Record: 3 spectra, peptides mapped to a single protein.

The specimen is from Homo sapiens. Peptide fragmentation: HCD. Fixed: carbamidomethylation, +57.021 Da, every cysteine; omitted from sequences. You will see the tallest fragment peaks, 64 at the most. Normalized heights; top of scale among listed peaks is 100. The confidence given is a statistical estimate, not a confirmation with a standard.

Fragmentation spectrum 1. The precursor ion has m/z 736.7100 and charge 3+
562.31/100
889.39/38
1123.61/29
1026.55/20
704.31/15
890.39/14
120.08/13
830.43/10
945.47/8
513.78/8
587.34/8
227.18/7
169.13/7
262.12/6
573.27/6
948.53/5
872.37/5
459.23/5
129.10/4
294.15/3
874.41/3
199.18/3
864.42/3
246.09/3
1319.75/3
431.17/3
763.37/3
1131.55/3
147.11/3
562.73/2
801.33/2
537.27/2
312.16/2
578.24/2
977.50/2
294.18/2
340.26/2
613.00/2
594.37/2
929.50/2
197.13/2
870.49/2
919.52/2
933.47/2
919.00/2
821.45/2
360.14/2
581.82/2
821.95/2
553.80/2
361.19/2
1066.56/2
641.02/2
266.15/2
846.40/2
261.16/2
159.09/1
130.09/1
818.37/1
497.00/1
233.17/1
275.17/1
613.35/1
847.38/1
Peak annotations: y1+ at 147.11, y5+ at 587.34, y7+ at 830.43, y8+ at 929.50, y9+ at 1026.55, y9++ at 513.78, y10+ at 1123.61, y10++ at 562.31, b3+ at 312.16, b4+ at 459.23, b5+ at 573.27, b6+ at 704.31, b7+ at 818.37, b8+ at 889.39, y1-H2O+ at 129.10, y1-NH3+ at 130.09, b3-H2O+ at 294.15, b7-NH3+ at 801.33, b8-NH3+ at 872.37, int. PV-CO at 169.13, int. PV at 197.13, int. NM at 246.09, int. FN at 262.12, int. PVP at 294.18, int. NMN at 360.14, int. VFN at 361.19, int. NMNA at 431.17, int. PPVNE at 537.27, immonium F at 120.08
Proposed peptides:
  [Gln->pyro-Glu]-QTVFNMNAPVPPVNEPETLK	99%

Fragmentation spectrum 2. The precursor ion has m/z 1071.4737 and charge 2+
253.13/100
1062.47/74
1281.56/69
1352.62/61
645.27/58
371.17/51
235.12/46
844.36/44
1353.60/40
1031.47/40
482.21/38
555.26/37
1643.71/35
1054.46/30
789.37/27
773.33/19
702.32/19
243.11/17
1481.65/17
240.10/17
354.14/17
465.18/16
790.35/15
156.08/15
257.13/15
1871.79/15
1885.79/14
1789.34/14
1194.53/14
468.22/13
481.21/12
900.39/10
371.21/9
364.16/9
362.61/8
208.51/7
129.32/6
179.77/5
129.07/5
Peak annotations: y1+ at 156.08, y2+ at 253.13, y4+ at 468.22, y5+ at 555.26, y6+ at 702.32, y7+ at 789.37, y9+ at 1031.47, y10+ at 1194.53, y11+ at 1281.56, y14+ at 1643.71, b2+ at 257.13, b3+ at 371.17, b6+ at 790.35, b11+ at 1353.60, y2-H2O+ at 235.12, y3-NH3+ at 364.16, y8-NH3+ at 900.39, b2-NH3+ at 240.10, b3-NH3+ at 354.14, b4-H2O+ at 481.21, b4-NH3+ at 482.21, b5-NH3+ at 645.27, b6-NH3+ at 773.33, b7-NH3+ at 844.36, precursor-H2O++ at 1062.47, int. QN at 243.11
Proposed peptides:
  QQNQYQASYNQSFSSQPH	99%

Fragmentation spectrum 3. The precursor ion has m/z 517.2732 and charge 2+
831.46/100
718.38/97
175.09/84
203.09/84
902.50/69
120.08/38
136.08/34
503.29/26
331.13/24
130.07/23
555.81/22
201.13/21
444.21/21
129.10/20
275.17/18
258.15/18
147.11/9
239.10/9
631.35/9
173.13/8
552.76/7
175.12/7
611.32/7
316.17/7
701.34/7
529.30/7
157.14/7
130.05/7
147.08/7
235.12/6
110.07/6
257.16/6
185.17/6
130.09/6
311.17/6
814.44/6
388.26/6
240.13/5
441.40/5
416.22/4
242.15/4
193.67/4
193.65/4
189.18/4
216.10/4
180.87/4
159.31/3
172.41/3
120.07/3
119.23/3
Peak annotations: y1+ at 147.11, y2+ at 275.17, y3+ at 388.26, y4+ at 503.29, y5+ at 631.35, y6+ at 718.38, y7+ at 831.46, y8+ at 902.50, b2+ at 203.09, b3+ at 316.17, y1-H2O+ at 129.10, y1-NH3+ at 130.09, y2-H2O+ at 257.16, y2-NH3+ at 258.15, y7-NH3+ at 814.44, a2+ at 175.09, int. LS-CO at 173.13, int. LS at 201.13, int. SQ at 216.10, int. IQ at 242.15, int. SQD at 331.13, int. LSQD at 444.21
Proposed peptides:
  MALSQDIQK	99%

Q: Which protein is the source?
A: Caprin-1 (CAPRIN1, Q14444).

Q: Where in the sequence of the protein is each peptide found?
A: MALSQDIQK (117-125), QTVFNMNAPVPPVNEPETLK (517-536), QQNQYQASYNQSFSSQPH (537-554).

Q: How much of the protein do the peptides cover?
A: Of 709 residues, they cover 47 (7%).